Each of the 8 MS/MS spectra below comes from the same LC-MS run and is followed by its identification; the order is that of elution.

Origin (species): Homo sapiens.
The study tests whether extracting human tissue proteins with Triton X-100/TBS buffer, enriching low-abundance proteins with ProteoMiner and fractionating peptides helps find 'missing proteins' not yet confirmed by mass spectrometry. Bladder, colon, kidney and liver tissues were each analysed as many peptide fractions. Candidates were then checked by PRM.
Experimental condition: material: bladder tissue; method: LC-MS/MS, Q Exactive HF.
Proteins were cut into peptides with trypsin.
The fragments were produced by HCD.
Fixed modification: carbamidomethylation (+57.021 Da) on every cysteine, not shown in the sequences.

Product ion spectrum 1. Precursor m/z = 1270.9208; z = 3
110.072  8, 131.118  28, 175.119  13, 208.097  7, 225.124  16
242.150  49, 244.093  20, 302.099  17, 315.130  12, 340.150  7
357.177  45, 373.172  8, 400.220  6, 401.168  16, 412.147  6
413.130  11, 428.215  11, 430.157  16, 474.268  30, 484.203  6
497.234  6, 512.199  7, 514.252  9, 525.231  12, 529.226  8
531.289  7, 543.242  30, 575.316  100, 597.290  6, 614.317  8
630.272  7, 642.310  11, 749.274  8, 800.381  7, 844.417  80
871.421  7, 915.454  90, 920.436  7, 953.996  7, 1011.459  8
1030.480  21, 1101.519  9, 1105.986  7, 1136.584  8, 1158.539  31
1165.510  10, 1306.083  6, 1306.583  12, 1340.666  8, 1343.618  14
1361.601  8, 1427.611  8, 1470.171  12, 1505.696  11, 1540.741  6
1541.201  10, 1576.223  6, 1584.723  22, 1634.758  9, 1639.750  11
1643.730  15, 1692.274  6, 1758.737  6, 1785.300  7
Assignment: LQDADVSAASLQSELAHSLDDGDQGQGADAPGDTPTTR via the M+1 peak
Confidence: 0.90
PTMs: none
Elemental formula: C154H245N47O66
Bonds covered: 20 of 37
Taxon: Homo sapiens
Residues whose order the peaks leave open: L1-Q2, S10-Q12, S13-A16, H17-D21, G22-Q24, G25-Q26, P31-D33, P35-T37
Fragment assignments: 110.072 is H immonium, 175.119 is y1, 225.124 is b2-NH3, 242.150 is b2, 244.093 is int. QD, 302.099 is int. DAD, 315.130 is int. QDA, 340.150 is b3-NH3, 357.177 is b3, 373.172 is int. ADVS, 400.220 is a4, 401.168 is int. DADV, 428.215 is b4, 430.157 is int. QDAD, 474.268 is y4, 525.231 is b5-H2O, 543.242 is b5, 575.316 is y5, 614.317 is a6, 642.310 is b6, 800.381 is b8, 844.417 is y8, 871.421 is b9, 915.454 is y9, 1030.480 is y10, 1101.519 is y11, 1105.986 is y22²⁺, 1158.539 is y12, 1306.083 is y26²⁺, 1306.583 is y26²⁺ iso1, 1343.618 is y14, 1361.601 is y27-NH3²⁺, 1470.171 is y29²⁺, 1505.696 is y30²⁺, 1541.201 is y31²⁺, 1584.723 is y32²⁺, 1643.730 is y17

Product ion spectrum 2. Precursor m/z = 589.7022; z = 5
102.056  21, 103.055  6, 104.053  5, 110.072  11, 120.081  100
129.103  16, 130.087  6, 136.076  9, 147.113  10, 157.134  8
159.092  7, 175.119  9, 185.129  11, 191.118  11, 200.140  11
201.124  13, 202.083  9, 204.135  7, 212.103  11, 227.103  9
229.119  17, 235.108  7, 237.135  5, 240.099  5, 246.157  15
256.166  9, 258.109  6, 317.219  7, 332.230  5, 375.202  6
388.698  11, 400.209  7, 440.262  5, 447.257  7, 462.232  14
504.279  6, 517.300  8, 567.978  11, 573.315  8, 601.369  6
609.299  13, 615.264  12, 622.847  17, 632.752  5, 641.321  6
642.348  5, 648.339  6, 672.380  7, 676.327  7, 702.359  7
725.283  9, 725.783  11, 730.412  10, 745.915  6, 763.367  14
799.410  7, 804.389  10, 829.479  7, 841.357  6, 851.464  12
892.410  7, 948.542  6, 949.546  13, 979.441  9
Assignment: VEEQEPELTSTPNFVVEVIKNDDGKK
Confidence: 0.90
PTMs: none
Elemental formula: C128H206N32O47
Error: +1.1 ppm
Bonds covered: 12 of 25
Taxon: Homo sapiens
Residues whose order the peaks leave open: V1-E2, E3-E5, P6-E7, L8-T11, P12-N13, E17-K20, N21-D22, G24-K25
Fragment assignments: 102.056 is E immonium, 120.081 is F immonium, 129.103 is y1-H2O, 130.087 is y1-NH3, 147.113 is y1, 201.124 is a2, 229.119 is b2, 332.230 is y3, 447.257 is y4, 567.978 is y15³⁺, 573.315 is y10²⁺, 615.264 is b5, 622.847 is y11²⁺, 672.380 is y12²⁺, 676.327 is y6, 745.915 is y13²⁺, 841.357 is b7, 851.464 is y15²⁺

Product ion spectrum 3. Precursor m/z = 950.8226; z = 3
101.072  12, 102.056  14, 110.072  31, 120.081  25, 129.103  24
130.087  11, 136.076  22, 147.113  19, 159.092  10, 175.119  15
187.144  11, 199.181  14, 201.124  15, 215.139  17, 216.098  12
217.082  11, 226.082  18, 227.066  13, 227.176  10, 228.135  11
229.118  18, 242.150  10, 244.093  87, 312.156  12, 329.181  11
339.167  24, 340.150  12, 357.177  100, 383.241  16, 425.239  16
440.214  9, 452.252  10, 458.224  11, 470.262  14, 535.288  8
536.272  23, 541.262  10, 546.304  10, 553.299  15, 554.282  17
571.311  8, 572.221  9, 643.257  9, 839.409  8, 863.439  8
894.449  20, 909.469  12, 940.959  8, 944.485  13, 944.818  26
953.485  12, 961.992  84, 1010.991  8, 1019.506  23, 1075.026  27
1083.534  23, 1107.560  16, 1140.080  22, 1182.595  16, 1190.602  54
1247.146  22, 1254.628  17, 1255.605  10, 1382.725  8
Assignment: QDIITLQDPTNLDKFNVSNFYHVK via the M+1 peak
Confidence: 0.90
PTMs: none
Elemental formula: C129H197N33O40
Bonds covered: 14 of 23
Taxon: Homo sapiens
Residues whose order the peaks leave open: Q1-D2, P9-D13, N16-V17, S18-F20, H22-V23
Fragment assignments: 101.072 is a1, 110.072 is H immonium, 120.081 is F immonium, 129.103 is y1-H2O, 130.087 is y1-NH3, 136.076 is Y immonium, 147.113 is y1, 187.144 is int. IT-CO, 199.181 is int. II-CO, 201.124 is int. DI-CO, 215.139 is int. IT, 216.098 is a2, 226.082 is b2-H2O, 227.066 is b2-NH3, 227.176 is int. II, 228.135 is int. NL, 229.118 is int. DI, 242.150 is int. LQ, 244.093 is b2, 329.181 is a3, 339.167 is b3-H2O, 340.150 is b3-NH3, 357.177 is b3, 383.241 is y3, 452.252 is b4-H2O, 458.224 is int. TLQD, 470.262 is b4, 541.262 is int. PTNLD, 546.304 is y4, 553.299 is b5-H2O, 554.282 is y9²⁺, 571.311 is b5, 863.439 is b15-NH3²⁺, 894.449 is y7, 909.469 is b8-H2O, 944.485 is precursor-H2O³⁺, 944.818 is precursor-NH3³⁺, 953.485 is y16-NH3²⁺, 961.992 is y16²⁺, 1010.991 is y17-NH3²⁺, 1019.506 is y17²⁺, 1075.026 is y18-NH3²⁺, 1083.534 is y18²⁺, 1107.560 is y9, 1140.080 is y19²⁺, 1190.602 is y20²⁺, 1247.146 is y21²⁺, 1254.628 is y10, 1382.725 is y11

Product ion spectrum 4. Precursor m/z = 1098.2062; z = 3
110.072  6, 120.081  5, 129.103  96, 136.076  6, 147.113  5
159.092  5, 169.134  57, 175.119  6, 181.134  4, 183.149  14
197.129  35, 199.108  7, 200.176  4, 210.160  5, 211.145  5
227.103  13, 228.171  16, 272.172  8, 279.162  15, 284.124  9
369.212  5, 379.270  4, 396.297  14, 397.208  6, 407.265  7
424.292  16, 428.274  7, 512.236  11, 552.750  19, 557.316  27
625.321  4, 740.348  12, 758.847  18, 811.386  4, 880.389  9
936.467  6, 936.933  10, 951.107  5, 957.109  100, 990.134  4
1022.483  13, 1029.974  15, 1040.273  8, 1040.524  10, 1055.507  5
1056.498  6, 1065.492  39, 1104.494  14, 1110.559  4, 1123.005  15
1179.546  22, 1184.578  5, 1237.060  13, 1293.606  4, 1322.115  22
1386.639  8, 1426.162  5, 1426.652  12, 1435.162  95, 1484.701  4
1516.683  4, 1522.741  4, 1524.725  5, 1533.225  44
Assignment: KVPVPEGLDLDAWINEPLSDSESEDERPR
Confidence: 0.99
PTMs: none
Elemental formula: C142H222N38O52
Error: +2.2 ppm
Bonds covered: 20 of 28
Taxon: Homo sapiens
Residues whose order the peaks leave open: N15-E16, P17-D20, S21-D25
Fragment assignments: 159.092 is W immonium, 169.134 is int. VP-CO, 175.119 is y1, 197.129 is int. VP, 199.108 is int. PE-CO, 200.176 is a2, 210.160 is b2-H2O, 211.145 is b2-NH3, 227.103 is int. PE, 228.171 is b2, 272.172 is y2, 279.162 is y4²⁺, 284.124 is int. PEG, 396.297 is a4, 397.208 is int. PEGL, 407.265 is b4-NH3, 424.292 is b4, 428.274 is y3, 512.236 is int. PEGLD, 552.750 is y9²⁺, 557.316 is y4, 625.321 is int. PEGLDL, 758.847 is y13²⁺, 880.389 is y15²⁺, 936.933 is y16²⁺, 990.134 is y26³⁺, 1022.483 is y27³⁺, 1029.974 is y17²⁺, 1055.507 is y28³⁺, 1065.492 is y18²⁺, 1104.494 is y9, 1123.005 is y19²⁺, 1179.546 is y20²⁺, 1237.060 is y21²⁺, 1293.606 is y22²⁺, 1322.115 is y23²⁺, 1386.639 is y24²⁺, 1426.162 is y25-H2O²⁺, 1426.652 is y25-NH3²⁺, 1435.162 is y25²⁺, 1484.701 is y26²⁺, 1516.683 is y13, 1533.225 is y27²⁺

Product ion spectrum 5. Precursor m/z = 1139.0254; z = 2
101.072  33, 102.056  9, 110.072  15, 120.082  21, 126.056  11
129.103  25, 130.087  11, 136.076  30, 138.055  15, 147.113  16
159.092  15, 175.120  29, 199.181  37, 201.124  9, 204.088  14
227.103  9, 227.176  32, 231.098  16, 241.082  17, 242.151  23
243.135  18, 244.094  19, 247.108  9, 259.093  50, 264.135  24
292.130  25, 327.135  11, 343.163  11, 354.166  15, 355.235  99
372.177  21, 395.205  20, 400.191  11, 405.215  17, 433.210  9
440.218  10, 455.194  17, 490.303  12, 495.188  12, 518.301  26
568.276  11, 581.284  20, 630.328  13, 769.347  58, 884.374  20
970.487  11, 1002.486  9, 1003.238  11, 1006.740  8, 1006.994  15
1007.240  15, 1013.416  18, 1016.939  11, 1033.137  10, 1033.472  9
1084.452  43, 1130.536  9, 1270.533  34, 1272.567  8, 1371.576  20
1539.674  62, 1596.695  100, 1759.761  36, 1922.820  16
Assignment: IIQYYGPATWAEDGMWGYR
Confidence: 0.99
PTMs: none
Elemental formula: C107H145N25O29S
Error: +0.1 ppm
Bonds covered: 14 of 18
Taxon: Homo sapiens
Residues whose order the peaks leave open: P7-A8, G14-M15, G17-Y18
Fragment assignments: 101.072 is Q immonium, 102.056 is E immonium, 136.076 is Y immonium, 159.092 is W immonium, 175.120 is y1, 199.181 is a2, 227.176 is b2, 242.151 is int. IQ, 264.135 is int. QY-CO, 292.130 is int. QY, 327.135 is int. YY, 355.235 is b3, 395.205 is y3, 405.215 is int. IQY, 455.194 is int. QYY, 490.303 is a4, 518.301 is b4, 568.276 is int. IQYY, 581.284 is y4, 769.347 is y6, 884.374 is y7, 1013.416 is y8, 1016.939 is y17-H2O²⁺, 1084.452 is y9, 1270.533 is y10, 1371.576 is y11, 1539.674 is y13, 1596.695 is y14, 1759.761 is y15, 1922.820 is y16

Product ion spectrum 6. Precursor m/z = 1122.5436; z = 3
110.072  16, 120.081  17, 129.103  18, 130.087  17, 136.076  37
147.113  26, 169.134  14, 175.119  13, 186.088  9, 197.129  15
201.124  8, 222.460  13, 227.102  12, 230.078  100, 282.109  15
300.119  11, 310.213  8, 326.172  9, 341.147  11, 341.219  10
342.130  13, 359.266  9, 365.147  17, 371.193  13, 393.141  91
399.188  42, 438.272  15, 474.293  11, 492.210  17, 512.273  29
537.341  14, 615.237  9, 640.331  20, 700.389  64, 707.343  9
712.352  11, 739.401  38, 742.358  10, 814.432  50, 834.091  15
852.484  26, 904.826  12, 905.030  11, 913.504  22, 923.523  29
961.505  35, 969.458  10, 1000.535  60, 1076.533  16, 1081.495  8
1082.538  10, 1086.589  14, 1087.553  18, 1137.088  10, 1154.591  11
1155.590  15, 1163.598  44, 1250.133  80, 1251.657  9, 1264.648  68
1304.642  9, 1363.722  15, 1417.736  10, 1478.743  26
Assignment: DSPVIQVLAYDADEGQNADVTYSVNPEDLVK via the M+1 peak
Confidence: 0.90
PTMs: none
Elemental formula: C146H226N36O55
Bonds covered: 19 of 30
Taxon: Homo sapiens
Residues whose order the peaks leave open: D1-P3, D11-A18, P26-E27, L29-V30
Fragment assignments: 129.103 is y1-H2O, 130.087 is y1-NH3, 136.076 is Y immonium, 147.113 is y1, 169.134 is int. PV-CO, 186.088 is int. GQ, 197.129 is int. PV, 201.124 is int. VT, 227.102 is int. PE, 282.109 is b3-H2O, 300.119 is b3, 310.213 is int. PVI, 341.147 is int. NPE, 341.219 is int. VIQ, 342.130 is int. PED, 359.266 is y3, 371.193 is a4, 399.188 is b4, 438.272 is int. PVIQ, 474.293 is y4, 512.273 is b5, 537.341 is int. PVIQV, 640.331 is b6, 700.389 is y6, 739.401 is b7, 814.432 is y7, 852.484 is b8, 913.504 is y8, 923.523 is b9, 1000.535 is y9, 1086.589 is b10, 1163.598 is y10, 1264.648 is y11, 1363.722 is y12, 1478.743 is y13

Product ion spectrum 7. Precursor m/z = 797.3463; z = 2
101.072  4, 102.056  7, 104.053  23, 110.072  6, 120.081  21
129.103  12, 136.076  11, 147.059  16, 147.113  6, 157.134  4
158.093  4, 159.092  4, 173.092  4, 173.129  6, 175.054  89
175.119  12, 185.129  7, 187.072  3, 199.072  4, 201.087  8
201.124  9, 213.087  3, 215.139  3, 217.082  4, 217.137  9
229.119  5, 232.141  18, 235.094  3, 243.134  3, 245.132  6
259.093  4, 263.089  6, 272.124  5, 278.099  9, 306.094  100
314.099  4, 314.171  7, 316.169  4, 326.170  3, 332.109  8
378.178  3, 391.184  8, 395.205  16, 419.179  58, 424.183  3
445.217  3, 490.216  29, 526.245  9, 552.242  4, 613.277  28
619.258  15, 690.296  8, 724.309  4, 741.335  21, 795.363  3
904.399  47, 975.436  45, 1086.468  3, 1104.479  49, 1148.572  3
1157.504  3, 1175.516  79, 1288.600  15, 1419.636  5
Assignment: [+43.0058]-MMIAEAYQSMYGR
Confidence: 0.99
PTMs: carbamylation on the N-terminus
Elemental formula: C67H104N18O21S3
Error: -0.3 ppm
Bonds covered: 12 of 12
Taxon: Homo sapiens
Residues whose order the peaks leave open: none
Fragment assignments: 101.072 is Q immonium, 102.056 is E immonium, 104.053 is M immonium, 136.076 is Y immonium, 147.059 is a1, 157.134 is int. IA-CO, 158.093 is y1-NH3, 173.092 is int. AE-CO, 175.054 is b1, 175.119 is y1, 185.129 is int. IA, 201.087 is int. AE, 217.137 is int. MI-CO, 232.141 is y2, 245.132 is int. MI, 272.124 is int. AEA, 278.099 is a2, 306.094 is b2, 314.171 is int. IAE, 316.169 is int. MIA, 378.178 is y3-NH3, 391.184 is a3, 395.205 is y3, 419.179 is b3, 490.216 is b4, 526.245 is y4, 613.277 is y5, 619.258 is b5, 690.296 is b6, 724.309 is y6-NH3, 741.335 is y6, 904.399 is y7, 975.436 is y8, 1086.468 is y9-H2O, 1104.479 is y9, 1157.504 is y10-H2O, 1175.516 is y10, 1288.600 is y11, 1419.636 is y12

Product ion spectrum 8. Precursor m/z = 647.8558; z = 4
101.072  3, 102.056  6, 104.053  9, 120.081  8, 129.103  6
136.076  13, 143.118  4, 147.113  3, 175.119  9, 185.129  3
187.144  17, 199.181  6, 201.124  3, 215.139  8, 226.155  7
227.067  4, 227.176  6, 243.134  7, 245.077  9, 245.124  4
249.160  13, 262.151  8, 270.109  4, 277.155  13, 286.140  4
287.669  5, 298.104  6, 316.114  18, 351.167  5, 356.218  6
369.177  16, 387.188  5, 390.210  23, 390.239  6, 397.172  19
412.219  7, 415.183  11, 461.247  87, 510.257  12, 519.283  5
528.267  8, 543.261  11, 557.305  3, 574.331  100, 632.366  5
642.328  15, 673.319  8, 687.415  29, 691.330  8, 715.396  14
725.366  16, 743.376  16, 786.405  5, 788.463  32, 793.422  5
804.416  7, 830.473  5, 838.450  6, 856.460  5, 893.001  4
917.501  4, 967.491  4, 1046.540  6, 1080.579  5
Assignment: EDAVLYLLEIPKGEMVTILAQSR
Confidence: 0.99
PTMs: none
Elemental formula: C116H194N28O36S
Error: +0.4 ppm
Bonds covered: 16 of 22
Taxon: Homo sapiens
Residues whose order the peaks leave open: E1-D2, P11-V16
Fragment assignments: 101.072 is Q immonium, 102.056 is a1, 104.053 is M immonium, 136.076 is Y immonium, 175.119 is y1, 185.129 is int. LA, 187.144 is int. TI-CO, 199.181 is int. LL-CO, 201.124 is int. VT, 215.139 is int. TI, 226.155 is int. PK, 227.067 is b2-H2O, 227.176 is int. LL, 243.134 is int. LE, 245.077 is b2, 245.124 is y2-NH3, 249.160 is int. LY-CO, 262.151 is y2, 277.155 is int. LY, 286.140 is int. DAV, 287.669 is y5²⁺, 298.104 is b3-H2O, 316.114 is b3, 356.218 is int. LLE, 387.188 is a4, 390.210 is y3, 390.239 is int. LYL, 397.172 is b4-H2O, 412.219 is int. PKGE, 415.183 is b4, 461.247 is y4, 510.257 is b5-H2O, 519.283 is int. YLLE, 528.267 is b5, 543.261 is int. PKGEM, 557.305 is y5-NH3, 574.331 is y5, 642.328 is int. PKGEMV, 673.319 is b6-H2O, 687.415 is y6, 691.330 is b6, 715.396 is y13²⁺, 786.405 is b7-H2O, 788.463 is y7, 804.416 is b7, 893.001 is y16²⁺, 917.501 is b8, 1046.540 is b9